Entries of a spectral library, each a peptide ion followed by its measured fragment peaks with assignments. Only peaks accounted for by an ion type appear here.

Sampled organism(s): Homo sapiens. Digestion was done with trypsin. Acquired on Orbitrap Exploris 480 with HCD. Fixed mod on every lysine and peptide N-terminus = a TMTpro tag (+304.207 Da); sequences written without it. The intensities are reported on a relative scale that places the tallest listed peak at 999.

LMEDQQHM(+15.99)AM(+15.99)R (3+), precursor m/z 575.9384
110.071	999	imm(H)
112.087	112	imm(R-NH3)
158.092	85	y1-NH3
175.119	386	y1
258.156	31	y2-CH4SO
305.215	159	whole tag
329.193	207	y3-CH4SO
376.117	39	internal MED
390.303	141	a1
393.192	66	y3
403.174	27	y6^2
418.298	491	b1
476.228	132	y4-CH4SO
521.345	31	a2
540.225	25	y4
549.339	338	b2
593.798	29	b7^2
613.287	125	y5-CH4SO
650.384	36	a3
678.384	202	b3
741.346	39	y6-CH4SO
793.408	367	b4
893.472	27	a5
921.471	119	b5
1021.534	36	a6
1049.535	46	b6
How sure: confident